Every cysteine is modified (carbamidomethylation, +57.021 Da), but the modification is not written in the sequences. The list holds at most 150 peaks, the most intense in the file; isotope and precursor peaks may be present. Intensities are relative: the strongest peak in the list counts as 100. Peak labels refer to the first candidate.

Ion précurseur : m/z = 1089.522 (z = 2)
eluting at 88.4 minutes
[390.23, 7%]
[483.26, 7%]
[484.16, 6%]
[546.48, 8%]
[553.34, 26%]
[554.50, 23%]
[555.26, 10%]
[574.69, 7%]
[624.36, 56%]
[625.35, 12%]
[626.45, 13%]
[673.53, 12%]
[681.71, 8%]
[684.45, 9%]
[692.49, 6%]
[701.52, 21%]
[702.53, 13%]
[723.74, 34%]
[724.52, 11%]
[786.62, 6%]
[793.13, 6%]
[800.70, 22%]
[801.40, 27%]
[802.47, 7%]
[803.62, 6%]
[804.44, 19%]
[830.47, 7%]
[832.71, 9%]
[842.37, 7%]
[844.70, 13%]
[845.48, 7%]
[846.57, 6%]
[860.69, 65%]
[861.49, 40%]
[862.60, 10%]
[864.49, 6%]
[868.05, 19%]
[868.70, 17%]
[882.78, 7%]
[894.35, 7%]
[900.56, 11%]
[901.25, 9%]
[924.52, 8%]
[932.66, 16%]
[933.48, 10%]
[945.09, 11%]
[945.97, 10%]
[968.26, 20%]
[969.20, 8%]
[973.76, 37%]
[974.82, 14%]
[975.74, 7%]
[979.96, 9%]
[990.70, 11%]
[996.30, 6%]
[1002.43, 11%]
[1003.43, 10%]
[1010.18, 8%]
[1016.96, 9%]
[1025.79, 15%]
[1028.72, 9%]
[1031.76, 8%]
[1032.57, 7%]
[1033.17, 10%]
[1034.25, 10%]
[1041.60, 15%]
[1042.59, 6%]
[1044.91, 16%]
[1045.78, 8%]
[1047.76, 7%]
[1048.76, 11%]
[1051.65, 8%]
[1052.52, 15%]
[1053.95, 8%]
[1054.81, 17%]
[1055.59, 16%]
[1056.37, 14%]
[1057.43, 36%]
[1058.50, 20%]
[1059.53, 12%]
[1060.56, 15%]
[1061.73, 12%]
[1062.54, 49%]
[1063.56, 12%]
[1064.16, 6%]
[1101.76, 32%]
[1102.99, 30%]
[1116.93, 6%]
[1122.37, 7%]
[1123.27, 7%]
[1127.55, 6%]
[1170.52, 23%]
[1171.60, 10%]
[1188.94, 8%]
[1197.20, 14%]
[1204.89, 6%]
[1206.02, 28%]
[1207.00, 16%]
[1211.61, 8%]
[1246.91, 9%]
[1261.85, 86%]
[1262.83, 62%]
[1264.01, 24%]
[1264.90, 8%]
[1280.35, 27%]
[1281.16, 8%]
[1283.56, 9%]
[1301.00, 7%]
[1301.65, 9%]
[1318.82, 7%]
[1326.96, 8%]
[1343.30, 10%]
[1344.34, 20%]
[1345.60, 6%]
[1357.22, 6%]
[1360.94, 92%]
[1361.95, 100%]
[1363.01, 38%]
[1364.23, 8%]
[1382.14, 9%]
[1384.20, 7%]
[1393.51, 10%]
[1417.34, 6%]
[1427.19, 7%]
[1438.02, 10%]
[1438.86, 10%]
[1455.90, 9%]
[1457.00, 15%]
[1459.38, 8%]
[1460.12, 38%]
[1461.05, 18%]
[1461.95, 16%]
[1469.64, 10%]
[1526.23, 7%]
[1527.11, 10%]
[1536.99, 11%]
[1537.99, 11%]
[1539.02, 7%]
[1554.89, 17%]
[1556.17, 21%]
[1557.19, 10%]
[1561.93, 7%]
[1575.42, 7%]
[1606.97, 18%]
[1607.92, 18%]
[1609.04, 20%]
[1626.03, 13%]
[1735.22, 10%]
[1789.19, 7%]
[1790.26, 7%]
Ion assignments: 553.34 -> y4, 624.36 -> y5, 625.35 -> y5 isotope, 701.52 -> b7-H2O, 723.74 -> y6, 800.70 -> b8-H2O, 860.69 -> y7, 900.56 -> b9-NH3, 932.66 -> y17++, 968.26 -> y18++, 973.76 -> y8, 974.82 -> y8 isotope, 1044.91 -> y9, 1045.78 -> y9 isotope, 1101.76 -> y10, 1261.85 -> y11, 1262.83 -> y11 isotope, 1301.00 -> b13-H2O, 1318.82 -> b13, 1360.94 -> y12, 1455.90 -> b14, 1460.12 -> y13, 1461.05 -> y13 isotope, 1536.99 -> b15-H2O, 1537.99 -> b15-H2O isotope, 1554.89 -> b15, 1606.97 -> y14, 1609.04 -> b16-NH3, 1626.03 -> b16, 1735.22 -> y16, 1789.19 -> b17, 1790.26 -> b17 isotope
Likeliest peptide: ENAEGAFVVCGALHVAYNTR
Conf.: confident, 99%
Modified residues: only the fixed ones
Chemical formula: C94H144N28O30S
Calculated monoisotopic mass: 2177.0324 Da
Matched intensity: 36%
Backbone bonds with an ion: 15 of 19
From protein: Olfactomedin-like protein 3 (OLFML3, Q25C36)
Protein positions: 306-325
Organism: Gallus gallus
Neutral mass: 2177.029 Da
Order not shown by the fragments: E1-N2, G5-A6, N18-R20

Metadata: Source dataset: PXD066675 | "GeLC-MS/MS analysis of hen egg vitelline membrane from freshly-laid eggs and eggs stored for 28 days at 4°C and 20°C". In terms of species, the sample is from Gallus gallus. Experimental condition: strain: Lohmann Tradition laying hens; material: egg vitelline membrane; time: 0 days (freshly laid); treatment: none (freshly laid). The protease used was trypsin. MS/MS acquired on LTQ Orbitrap Velos. Fragments were measured at unit resolution, so match them within 0.5 m/z.